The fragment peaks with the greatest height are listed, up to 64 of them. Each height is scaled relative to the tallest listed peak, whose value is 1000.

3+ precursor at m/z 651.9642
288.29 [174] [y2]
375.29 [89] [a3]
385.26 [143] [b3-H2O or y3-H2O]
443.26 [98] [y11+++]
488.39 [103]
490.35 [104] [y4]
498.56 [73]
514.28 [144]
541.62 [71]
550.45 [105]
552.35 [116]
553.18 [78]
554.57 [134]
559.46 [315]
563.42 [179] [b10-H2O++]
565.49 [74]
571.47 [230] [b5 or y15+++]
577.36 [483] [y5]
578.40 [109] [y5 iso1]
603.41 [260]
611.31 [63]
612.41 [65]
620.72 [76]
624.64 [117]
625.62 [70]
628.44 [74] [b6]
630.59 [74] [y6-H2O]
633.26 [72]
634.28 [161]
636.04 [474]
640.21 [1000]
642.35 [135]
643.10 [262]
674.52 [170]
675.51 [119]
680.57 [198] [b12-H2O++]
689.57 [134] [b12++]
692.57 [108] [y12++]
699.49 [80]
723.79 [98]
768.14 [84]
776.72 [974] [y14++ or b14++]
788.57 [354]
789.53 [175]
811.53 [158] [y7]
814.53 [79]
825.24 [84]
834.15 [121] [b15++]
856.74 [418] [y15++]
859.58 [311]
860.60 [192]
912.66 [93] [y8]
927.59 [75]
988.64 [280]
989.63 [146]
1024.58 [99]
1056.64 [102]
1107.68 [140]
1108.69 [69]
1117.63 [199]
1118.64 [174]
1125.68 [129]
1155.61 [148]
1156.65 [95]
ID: EIC(cam)PAGH(cam)GYTYASSDIR (prob. 70%)

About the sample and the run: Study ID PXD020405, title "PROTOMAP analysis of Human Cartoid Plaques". The biological material was derived from Homo sapiens. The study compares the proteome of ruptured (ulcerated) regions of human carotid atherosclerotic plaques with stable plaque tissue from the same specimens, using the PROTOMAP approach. The sample: material: carotid atherosclerotic plaque tissue; clinical group: carotid atherosclerosis; method: SDS-PAGE in-gel tryptic digest, label-free LC-MS/MS; fraction: gel band 1. Peptides were produced with trypsin as the protease. Tandem mass spectra were obtained by CID. Fragment tolerance: 0.5 m/z.